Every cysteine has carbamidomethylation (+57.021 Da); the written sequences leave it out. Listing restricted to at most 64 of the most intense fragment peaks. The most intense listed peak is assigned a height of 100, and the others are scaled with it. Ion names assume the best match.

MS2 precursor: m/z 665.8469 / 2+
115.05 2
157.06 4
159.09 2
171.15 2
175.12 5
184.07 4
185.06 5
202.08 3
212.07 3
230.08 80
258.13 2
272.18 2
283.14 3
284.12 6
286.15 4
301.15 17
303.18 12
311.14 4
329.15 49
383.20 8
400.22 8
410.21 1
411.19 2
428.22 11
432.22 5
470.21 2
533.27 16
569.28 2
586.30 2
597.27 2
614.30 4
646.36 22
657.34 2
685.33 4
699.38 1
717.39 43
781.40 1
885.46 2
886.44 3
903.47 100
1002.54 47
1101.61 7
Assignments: 175.12 y1 +R, 303.18 y2 +Q, 432.22 y3 +E, 533.27 y4 +T, 646.36 y5 +L, 717.39 y6 +A, 903.47 y7 +W, 1002.54 y8 +V, 1101.61 y9 +V, 230.08 b2 +NN[Deamidated], 329.15 b3 +V, 428.22 b4 +V, 614.30 b5 +W, 685.33 b6 +A, 286.15 y2-NH3, 699.38 y6-H2O, 885.46 y7-H2O, 886.44 y7-NH3, 212.07 b2-H2O, 311.14 b3-H2O, 410.21 b4-H2O, 411.19 b4-NH3, 597.27 b5-NH3, 781.40 b7-NH3, 202.08 a2, 301.15 a3, 400.22 a4, 586.30 a5, 657.34 precursor-NH3 2+, 258.13 WA internal, 159.09 immonium W
First choice: NN[Deamidated]VVWALTEQR
Certainty: 90%
Not ruled out: N[Deamidated]NVVWALTEQR 5%
The doubt is over which residue is modified.
Modified residues: deamidation on N2
Monoisotopic mass: 1329.6677 Da
Error: +8.7 ppm
Backbone bonds with an ion: 9 of 10
Measured neutral mass: 1329.679 Da
Residues whose order the peaks leave open: N1-N2

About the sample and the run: Sample: Homo sapiens. Protease for the digest: trypsin. Method used for fragmentation: HCD.